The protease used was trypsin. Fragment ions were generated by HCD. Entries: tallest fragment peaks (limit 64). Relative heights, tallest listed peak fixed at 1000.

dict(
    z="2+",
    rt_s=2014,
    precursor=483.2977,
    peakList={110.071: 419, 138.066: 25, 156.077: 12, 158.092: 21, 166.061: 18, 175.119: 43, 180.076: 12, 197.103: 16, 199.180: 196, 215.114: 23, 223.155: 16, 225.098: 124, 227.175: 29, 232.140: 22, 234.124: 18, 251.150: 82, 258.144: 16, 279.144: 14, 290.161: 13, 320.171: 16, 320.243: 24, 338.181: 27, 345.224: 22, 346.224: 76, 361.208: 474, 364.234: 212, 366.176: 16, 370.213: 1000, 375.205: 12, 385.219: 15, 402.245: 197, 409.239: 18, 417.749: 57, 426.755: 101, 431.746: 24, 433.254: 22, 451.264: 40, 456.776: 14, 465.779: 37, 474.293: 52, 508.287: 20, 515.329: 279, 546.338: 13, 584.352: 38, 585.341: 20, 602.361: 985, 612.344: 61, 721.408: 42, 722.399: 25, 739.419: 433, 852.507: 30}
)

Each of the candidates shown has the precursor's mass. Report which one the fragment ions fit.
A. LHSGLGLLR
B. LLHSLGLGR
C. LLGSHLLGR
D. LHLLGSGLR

B fits best. Matched b and y ions by option: 6 for A, 13 for B, 9 for C and 7 for D.

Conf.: 99%
Ions assigned: 110.07 [imm. H] | 158.09 [y1-NH3] | 175.12 [y1] | 197.10 [internal HS-CO] | 199.18 [a2] | 215.11 [y2-NH3] | 223.16 [internal LH-CO] | 225.10 [internal HS] | 227.18 [b2] | 232.14 [y2] | 251.15 [internal LH] | 258.14 [internal SLG] | 320.17 [internal LHS-H2O] | 338.18 [internal LHS] | 345.22 [y3] | 346.22 [b3-H2O] | 361.21 [y7-H2O++] | 364.23 [b3] | 370.21 [y7++] | 385.22 [y4-NH3] | 402.25 [y4] | 417.75 [y8-H2O++] | 426.76 [y8++] | 433.25 [b4-H2O] | 451.26 [b4] | 474.29 [prec-H2O++] | 515.33 [y5] | 546.34 [b5-H2O] | 584.35 [y6-H2O] | 602.36 [y6] | 721.41 [y7-H2O] | 722.40 [y7-NH3] | 739.42 [y7] | 852.51 [y8]